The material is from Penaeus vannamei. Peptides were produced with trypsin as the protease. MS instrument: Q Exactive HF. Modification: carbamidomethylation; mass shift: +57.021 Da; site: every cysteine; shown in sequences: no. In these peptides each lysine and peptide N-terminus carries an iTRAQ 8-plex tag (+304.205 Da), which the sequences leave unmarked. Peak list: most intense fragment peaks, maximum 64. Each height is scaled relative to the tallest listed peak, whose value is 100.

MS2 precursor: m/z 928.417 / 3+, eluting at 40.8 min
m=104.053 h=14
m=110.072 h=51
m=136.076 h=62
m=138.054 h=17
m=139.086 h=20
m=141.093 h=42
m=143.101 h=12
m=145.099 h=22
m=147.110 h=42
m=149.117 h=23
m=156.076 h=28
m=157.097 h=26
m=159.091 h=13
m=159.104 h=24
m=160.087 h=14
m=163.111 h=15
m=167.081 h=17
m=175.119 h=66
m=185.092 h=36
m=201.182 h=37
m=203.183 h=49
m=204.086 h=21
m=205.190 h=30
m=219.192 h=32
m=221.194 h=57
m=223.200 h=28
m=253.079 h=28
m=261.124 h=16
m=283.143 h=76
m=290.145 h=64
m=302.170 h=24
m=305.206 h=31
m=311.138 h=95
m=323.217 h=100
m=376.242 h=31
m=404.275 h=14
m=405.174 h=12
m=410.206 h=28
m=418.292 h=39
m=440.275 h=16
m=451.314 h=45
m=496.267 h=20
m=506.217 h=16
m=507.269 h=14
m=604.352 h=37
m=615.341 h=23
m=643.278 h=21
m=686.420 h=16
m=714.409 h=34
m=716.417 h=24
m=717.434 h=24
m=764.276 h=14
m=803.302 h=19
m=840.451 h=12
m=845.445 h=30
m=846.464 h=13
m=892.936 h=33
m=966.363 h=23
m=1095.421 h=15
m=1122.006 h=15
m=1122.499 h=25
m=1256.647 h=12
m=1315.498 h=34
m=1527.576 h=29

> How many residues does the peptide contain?
20 amino acid residues.

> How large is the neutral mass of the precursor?
With 1.00728 as the proton mass, (m/z − 1.00728) × 3 = 2782.229 Da.

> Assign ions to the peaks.
mz,ion
104.05,imm M
110.07,imm H
136.08,imm Y
175.12,y1
290.15,y2
405.17,y3
506.22,y4
615.34,b2
643.28,y5
686.42,a3
714.41,b3
803.30,y6
845.45,b4
966.36,y7
1095.42,y8
1256.65,b8
1315.50,y10
1527.58,y12

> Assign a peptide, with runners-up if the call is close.
FYVMPSINPDGYEYCHTDDR - very strong

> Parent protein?
Carboxypeptidase B (C7M84_024973, A0A3R7SYN4), residues 21 to 40.

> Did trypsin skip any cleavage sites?
No missed cleavages.